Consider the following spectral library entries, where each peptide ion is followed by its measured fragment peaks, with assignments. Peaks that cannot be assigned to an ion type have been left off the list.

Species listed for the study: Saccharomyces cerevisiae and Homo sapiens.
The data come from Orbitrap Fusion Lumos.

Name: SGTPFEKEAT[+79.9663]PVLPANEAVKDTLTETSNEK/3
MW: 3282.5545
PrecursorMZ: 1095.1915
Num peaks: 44
246.108 6 b3
276.155 11 y2
283.139 7 int(PAN)
374.169 9 int(PFE)
412.181 11 int(PANE)
477.228 12 y4
483.218 11 int(PANEA)
502.263 8 int(PFEK)
578.279 15 y5
582.289 7 int(PANEAV)
601.262 9 b6-H2O
619.269 9 b6
633.314 8 y11++
747.363 9 b7
808.364 17 y7
876.408 13 b8
915.445 14 y17-NH3++
921.452 12 y8
923.952 67 y17++
924.453 100 y17++ isotope
947.443 14 b9
980.494 22 y18++
1022.497 17 y9
1030.481 58 b10-H3PO4
1062.526 13 precursor-H3PO4+++
1078.554 36 y20++
1079.056 87 y20++ isotope
1089.519 35 precursor-NH3+++
1120.073 10 y21-H3PO4++
1120.573 20 y21-H3PO4++ isotope
1137.524 29 y10
1226.599 11 b12-H3PO4
1227.609 12 b12-H3PO4 isotope
1260.598 13 y23-NH3++
1265.616 31 y11
1324.579 9 b12
1339.684 36 b13-H3PO4
1364.680 19 y12
1365.690 20 y12 isotope
1435.731 10 y13
1436.723 13 b14-H3PO4
1437.668 26 b13
1846.892 18 y17
1847.897 30 y17 isotope
Reliability: almost certain, 99%

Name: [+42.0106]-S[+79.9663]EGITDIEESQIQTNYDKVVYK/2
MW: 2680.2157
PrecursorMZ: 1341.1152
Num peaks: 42
241.081 3 b2-H3PO4
298.102 13 b3-H3PO4
310.175 15 y2
409.243 12 y3
411.186 15 b4-H3PO4
459.207 3 int(TDIE)
508.311 6 y4
512.234 8 b5-H3PO4
627.260 52 b6-H3PO4
636.406 9 y5
740.344 19 b7-H3PO4
751.432 5 y6
869.386 15 b8-H3PO4
914.497 4 y7
922.455 2 y15++
978.997 6 y16++
998.430 11 b9-H3PO4
1028.537 7 y8
1036.510 2 y17++
1037.013 3 y17++ isotope
1085.462 3 b10-H3PO4
1087.034 7 y18++
1129.586 13 y9
1172.087 2 y20++
1172.587 3 y20++ isotope
1213.520 3 b11-H3PO4
1239.633 2 y10-H2O
1240.622 7 y10-NH3
1257.644 18 y10
1292.124 53 precursor-H3PO4++
1292.625 100 precursor-H3PO4++ isotope
1326.603 7 b12-H3PO4
1370.727 12 y11
1481.761 3 y12-NH3
1498.785 6 y12
1585.818 14 y13
1697.836 3 y14-NH3
1714.862 11 y14
1825.896 3 y15-H2O
1826.889 4 y15-NH3
1843.903 15 y15
1956.989 4 y16
Reliability: almost certain, 99%